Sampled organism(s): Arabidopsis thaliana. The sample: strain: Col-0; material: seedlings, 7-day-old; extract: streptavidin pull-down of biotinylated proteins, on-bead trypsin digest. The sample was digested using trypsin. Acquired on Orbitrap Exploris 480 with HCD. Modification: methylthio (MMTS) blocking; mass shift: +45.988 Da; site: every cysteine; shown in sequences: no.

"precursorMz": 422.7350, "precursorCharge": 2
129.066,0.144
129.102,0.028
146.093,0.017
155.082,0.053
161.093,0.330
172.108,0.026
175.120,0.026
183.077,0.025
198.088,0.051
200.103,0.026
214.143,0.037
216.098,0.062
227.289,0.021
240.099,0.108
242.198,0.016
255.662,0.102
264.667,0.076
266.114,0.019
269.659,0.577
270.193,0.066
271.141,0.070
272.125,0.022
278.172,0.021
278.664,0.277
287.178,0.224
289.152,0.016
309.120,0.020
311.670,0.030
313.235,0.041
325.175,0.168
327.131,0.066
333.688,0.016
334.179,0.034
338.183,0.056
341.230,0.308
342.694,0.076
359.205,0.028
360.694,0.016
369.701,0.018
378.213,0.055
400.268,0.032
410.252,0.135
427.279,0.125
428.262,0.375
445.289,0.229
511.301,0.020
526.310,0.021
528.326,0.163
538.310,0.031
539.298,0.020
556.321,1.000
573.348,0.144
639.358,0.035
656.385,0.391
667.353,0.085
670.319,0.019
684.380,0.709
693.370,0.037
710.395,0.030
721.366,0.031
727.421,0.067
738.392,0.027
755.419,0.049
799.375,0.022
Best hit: RLASQQAA [almost certain]
Mods: none; Formula: C34H61N13O12; Calculated mass: 843.4563 Da; Mass error: -1.0 ppm; Cleavages seen: 6 of 7
Fragment matches: b5+ at 556.321; b6+ at 684.380; b5-H2O++ at 269.659; a6+ at 656.385; b4+ at 428.262; y2+ at 161.093; b3+ at 341.230; b5++ at 278.664; a5+ at 528.326; b4-H2O+ at 410.252; b6-NH3+ at 667.353; b6++ at 342.694; y3-H2O+ at 271.141; a7+ at 727.421; b2+ at 270.193; internal SQ at 216.098; b7++ at 378.213; internal SQ-H2O at 198.088; b7+ at 755.419; a3+ at 313.235; b6-NH3++ at 334.179; a4+ at 400.268; b5-H2O+ at 538.310; b7-NH3+ at 738.392; internal QA at 200.103; internal QA-CO at 172.108; y3-NH3+ at 272.125; b5-NH3+ at 539.298; b7-NH3++ at 369.701; b6-H2O++ at 333.688; y3+ at 289.152; a2+ at 242.198